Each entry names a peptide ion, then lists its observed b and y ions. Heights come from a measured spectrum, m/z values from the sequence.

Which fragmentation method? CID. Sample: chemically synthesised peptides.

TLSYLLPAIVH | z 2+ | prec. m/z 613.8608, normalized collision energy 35
215.139 14 b2
255.145 2 y2
302.171 5 b3
325.205 1 y6(2+)
368.229 3 y3
381.747 2 y7(2+)
439.266 4 y4
463.279 1 y8(2+)
465.234 6 b4
506.795 8 y9(2+)
536.319 100 y5
563.337 1 y10(2+)
578.318 23 b5
649.403 64 y6
691.403 32 b6
762.487 35 y7
788.455 2 b7
859.492 1 b8
925.551 14 y8
972.576 2 b9
1012.583 47 y9

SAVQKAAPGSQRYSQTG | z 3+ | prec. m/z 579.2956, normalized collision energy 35
177.087 3 y2
392.178 1 y4
449.243 1 b10(2+)
492.231 1 y9(2+)
513.272 3 b11(2+)
514.298 4 b5
540.757 23 y10(2+)
591.323 15 b12(2+)
656.373 15 b7
672.855 18 b13(2+)
711.342 3 y6
716.371 15 b14(2+)
739.871 7 y14(2+)
780.400 100 b15(2+)
789.405 13 y15(2+)

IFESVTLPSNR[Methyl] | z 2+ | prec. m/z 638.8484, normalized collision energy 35
261.160 5 b2
390.202 7 b3
477.234 3 b4
487.262 100 y4
508.772 4 y9(2+)
576.303 26 b5
582.306 2 y10(2+)
600.346 22 y5
677.350 9 b6
701.394 77 y6
790.435 30 b7
800.462 6 y7
887.487 11 b8
974.519 1 b9
1016.537 9 y9

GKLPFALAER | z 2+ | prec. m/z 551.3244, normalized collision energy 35
186.124 10 b2
299.208 20 b3
375.199 3 y3
402.224 8 y7(2+)
458.766 23 y8(2+)
464.269 2 b9(2+)
488.283 4 y4
522.814 18 y9(2+)
559.320 3 y5
614.366 2 b6
706.388 5 y6
727.450 2 b7
798.487 2 b8
803.441 100 y7
916.525 19 y8
927.530 1 b9

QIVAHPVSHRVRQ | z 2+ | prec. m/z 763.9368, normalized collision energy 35
323.687 3 b6(2+)
341.218 3 b3
402.246 5 y3
412.255 5 b4
489.783 3 y8(2+)
549.314 21 b5
558.347 10 y4
593.831 8 y10(2+)
643.365 13 y11(2+)
690.902 100 b12(2+)
695.406 5 y5
699.907 97 y12(2+)
745.436 8 b7
832.468 18 b8
969.526 3 b9
978.559 28 y8
1115.618 5 y9
1224.696 3 b11

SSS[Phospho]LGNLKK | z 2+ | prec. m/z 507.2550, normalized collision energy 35
147.113 4 y1
175.071 20 b2
275.208 8 y2
280.182 1 y5(2+)
336.724 8 y6(2+)
342.070 7 b3
388.292 6 y3
420.223 65 y7(2+)
434.202 22 b8(2+)
455.154 2 b4
463.739 16 y8(2+)
502.335 2 y4
559.356 50 y5
626.218 6 b6
672.440 100 y6
739.302 8 b7
839.439 16 y7
867.397 14 b8

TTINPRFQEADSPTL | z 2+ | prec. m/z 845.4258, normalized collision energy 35
330.202 57 y3
417.234 29 y4
430.230 11 b4
532.261 5 y5
544.280 1 b9(2+)
579.799 1 b10(2+)
582.288 3 y10(2+)
603.298 8 y6
630.815 6 y11(2+)
637.312 3 b11(2+)
680.828 10 b12(2+)
683.383 11 b6
687.836 11 y12(2+)
729.355 15 b13(2+)
732.341 19 y7
744.378 19 y13(2+)
779.878 50 b14(2+)
794.902 2 y14(2+)
830.452 12 b7
860.400 2 y8
958.510 26 b8
1007.468 8 y9
1087.553 30 b9
1158.590 32 b10
1163.569 3 y10
1260.622 43 y11
1273.617 64 b11
1360.649 100 b12
1374.665 16 y12
1487.749 1 y13

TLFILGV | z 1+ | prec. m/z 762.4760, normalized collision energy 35
288.192 2 y3
362.207 28 b3
401.276 7 y4
475.292 52 b4
548.344 12 y5
588.376 100 b5
645.397 51 b6

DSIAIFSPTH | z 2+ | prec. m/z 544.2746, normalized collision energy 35
257.124 1 y2
316.150 11 b3
354.177 18 y3
387.187 33 b4
441.209 54 y4
443.245 12 y8(2+)
486.761 3 y9(2+)
500.271 64 b5
588.278 100 y5
647.340 34 b6
701.362 46 y6
734.372 16 b7
772.399 40 y7
885.483 2 y8